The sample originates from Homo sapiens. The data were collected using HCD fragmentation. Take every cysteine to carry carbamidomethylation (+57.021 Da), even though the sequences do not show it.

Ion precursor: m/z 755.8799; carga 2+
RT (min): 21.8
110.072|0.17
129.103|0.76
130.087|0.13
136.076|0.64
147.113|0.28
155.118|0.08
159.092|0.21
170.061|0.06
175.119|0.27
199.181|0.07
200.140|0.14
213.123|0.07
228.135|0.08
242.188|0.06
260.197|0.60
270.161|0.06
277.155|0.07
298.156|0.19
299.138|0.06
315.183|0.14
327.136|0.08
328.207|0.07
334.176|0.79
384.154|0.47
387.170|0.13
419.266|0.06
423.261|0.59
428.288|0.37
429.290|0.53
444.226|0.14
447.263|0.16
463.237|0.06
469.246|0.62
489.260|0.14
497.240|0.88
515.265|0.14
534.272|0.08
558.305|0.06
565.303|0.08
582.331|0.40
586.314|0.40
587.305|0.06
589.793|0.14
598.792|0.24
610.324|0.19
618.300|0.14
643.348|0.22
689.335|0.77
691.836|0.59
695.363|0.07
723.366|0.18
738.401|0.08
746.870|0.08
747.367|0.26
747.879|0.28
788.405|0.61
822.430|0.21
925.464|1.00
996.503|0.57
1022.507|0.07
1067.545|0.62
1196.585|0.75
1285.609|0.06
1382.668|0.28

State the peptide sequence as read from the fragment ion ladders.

The precursor at m/z 755.8799, charge 2+, has a neutral mass of 1509.745 Da.

Start at 19.018 (water plus a proton) and follow the y series from the C-terminus:
y1 175.119: +156.101 = R
y3 489.260: +314.141 = a gap (could be Q + W, in either order)
y4 618.300: +129.040 = E
y5 689.335: +71.035 = A
y6 788.405: +99.070 = V
y7 925.464: +137.059 = H
y8 996.503: +71.039 = A
y9 1067.545: +71.042 = A
y10 1196.585: +129.040 = E
y11 1382.668: +186.083 = W
From the end of the y ladder to the whole peptide (MH+): 128.08 = K

In the b series, reading runs from the N-terminus and begins at a proton (1.007):
b2 315.183: +314.176 = a gap (could be K + W, in either order)
b3 444.226: +129.043 = E
b4 515.265: +71.039 = A
b6 723.366: +208.101 = a gap (could be A + H, in either order)
b7 822.430: +99.064 = V
b9 1022.507: +200.077 = a gap (could be A + E, in either order)
MH+ - H2O - last b ion: 470.23 = a gap of unknown composition

That gives KWEAAHVAE(314.141 Da)R; these steps do not settle the rest.

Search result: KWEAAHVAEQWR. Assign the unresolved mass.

The gap of 314.141 is QW, calculated 314.138.
The whole peptide comes to 1509.748 Da, against 1509.745 measured.

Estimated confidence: almost certain, 99%
Ion assignments:
925.464 y7
689.335 y5
1196.585 y10
1067.545 y9
788.405 y6
691.836 y11 2+
996.503 y8
1382.668 y11
175.119 y1
747.367 p-NH3 2+
598.792 y10 2+
159.092 immonium W
822.430 b7
298.156 b2-NH3
723.366 b6
110.072 immonium H
315.183 b2
444.226 b3
618.300 y4
489.260 y3
589.793 y10-H2O 2+
515.265 b4
387.170 int(WEA)
746.870 p-H2O 2+
534.272 y9 2+
1022.507 b9
695.363 a6
463.237 y7 2+